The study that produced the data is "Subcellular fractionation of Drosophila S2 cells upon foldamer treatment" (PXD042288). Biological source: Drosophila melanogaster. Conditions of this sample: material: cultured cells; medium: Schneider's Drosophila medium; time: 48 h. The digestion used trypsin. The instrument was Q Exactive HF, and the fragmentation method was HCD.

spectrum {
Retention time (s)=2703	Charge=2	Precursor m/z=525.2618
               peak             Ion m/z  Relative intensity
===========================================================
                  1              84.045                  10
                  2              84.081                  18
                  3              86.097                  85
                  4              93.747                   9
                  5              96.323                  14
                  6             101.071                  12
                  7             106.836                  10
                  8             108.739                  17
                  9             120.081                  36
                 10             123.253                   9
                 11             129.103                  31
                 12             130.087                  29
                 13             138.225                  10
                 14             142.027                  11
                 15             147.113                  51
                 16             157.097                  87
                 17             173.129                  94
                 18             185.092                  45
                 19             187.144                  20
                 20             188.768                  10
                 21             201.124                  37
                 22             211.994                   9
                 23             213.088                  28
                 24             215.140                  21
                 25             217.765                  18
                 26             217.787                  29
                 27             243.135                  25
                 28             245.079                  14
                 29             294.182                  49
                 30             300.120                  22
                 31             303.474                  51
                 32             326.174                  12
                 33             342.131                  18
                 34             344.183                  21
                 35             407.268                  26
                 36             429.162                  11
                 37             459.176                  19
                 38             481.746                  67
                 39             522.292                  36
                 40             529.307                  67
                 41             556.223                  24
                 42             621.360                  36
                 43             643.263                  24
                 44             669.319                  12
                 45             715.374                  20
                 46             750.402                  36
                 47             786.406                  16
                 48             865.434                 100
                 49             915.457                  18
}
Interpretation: SPDQ[Deamidated]VDIFK, secure, 99%
Modified residues: deamidation on Q4 | Molecular formula: C47H72N10O17 | Mass error: +1.3 ppm | Intensity explained: 60% | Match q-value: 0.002 | Precursor neutral mass: 1048.509 Da
Assignments: 147.113 y1; 294.182 y2; 407.268 y3; 522.292 y4; 621.360 y5; 750.402 y6; 865.434 y7; 481.746 y8 2+; 185.092 b2; 300.120 b3; 429.162 b4; 643.263 b6; 129.103 y1-H2O; 130.087 y1-NH3; 157.097 a2; 213.088 int(PD); 245.079 int(DQ[Deamidated]); 342.131 int(PDQ[Deamidated]); 459.176 int(DQ[Deamidated]VD); 556.223 int(PDQ[Deamidated]VD); 84.081 K-NH3 immonium; 86.097 L/I immonium; 120.081 F immonium